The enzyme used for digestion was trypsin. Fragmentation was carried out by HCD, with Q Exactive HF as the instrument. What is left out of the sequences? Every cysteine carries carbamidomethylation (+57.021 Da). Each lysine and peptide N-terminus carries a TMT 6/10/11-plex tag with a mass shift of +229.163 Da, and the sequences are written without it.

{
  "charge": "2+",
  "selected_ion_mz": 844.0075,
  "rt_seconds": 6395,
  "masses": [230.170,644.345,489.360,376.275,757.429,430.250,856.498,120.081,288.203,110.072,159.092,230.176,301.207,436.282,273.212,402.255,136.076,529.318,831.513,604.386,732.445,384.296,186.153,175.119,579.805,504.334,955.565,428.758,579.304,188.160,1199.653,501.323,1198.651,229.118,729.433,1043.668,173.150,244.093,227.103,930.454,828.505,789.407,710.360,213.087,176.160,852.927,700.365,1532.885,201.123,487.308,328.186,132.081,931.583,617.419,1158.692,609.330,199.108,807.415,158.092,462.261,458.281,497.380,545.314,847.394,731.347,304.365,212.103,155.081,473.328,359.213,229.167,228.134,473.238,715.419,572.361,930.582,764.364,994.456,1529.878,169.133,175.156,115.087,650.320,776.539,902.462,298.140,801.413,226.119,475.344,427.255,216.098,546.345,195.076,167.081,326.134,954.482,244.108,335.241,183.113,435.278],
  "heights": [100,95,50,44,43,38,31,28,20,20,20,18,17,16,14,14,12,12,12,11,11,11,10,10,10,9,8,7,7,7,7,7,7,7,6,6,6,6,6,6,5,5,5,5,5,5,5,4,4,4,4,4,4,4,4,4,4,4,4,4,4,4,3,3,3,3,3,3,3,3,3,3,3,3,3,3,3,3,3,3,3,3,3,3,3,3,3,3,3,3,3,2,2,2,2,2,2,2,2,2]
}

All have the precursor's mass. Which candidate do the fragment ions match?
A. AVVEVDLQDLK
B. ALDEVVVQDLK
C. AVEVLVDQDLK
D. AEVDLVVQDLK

AEVDLVVQDLK, candidate D.

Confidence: confident
Labelled peaks: [(201.123, "int(EV-CO)"), (216.098, "int(QD-CO)"), (228.134, "int(VQ)"), (229.118, "int(EV)"), (230.170, "intact tag"), (244.093, "int(QD)"), (273.212, "a1"), (301.207, "b1"), (328.186, "int(VDL)"), (376.275, "y1"), (402.255, "a2"), (427.255, "int(VDLV)"), (430.250, "b2"), (489.360, "y2"), (501.323, "a3"), (529.318, "b3"), (604.386, "y3"), (644.345, "b4"), (715.419, "y4-NH3"), (729.433, "a5"), (732.445, "y4"), (757.429, "b5"), (828.505, "a6"), (831.513, "y5"), (856.498, "b6"), (930.582, "y6"), (955.565, "b7"), (1043.668, "y7"), (1158.692, "y8"), (1198.651, "b9"), (1199.653, "b9 M+1")]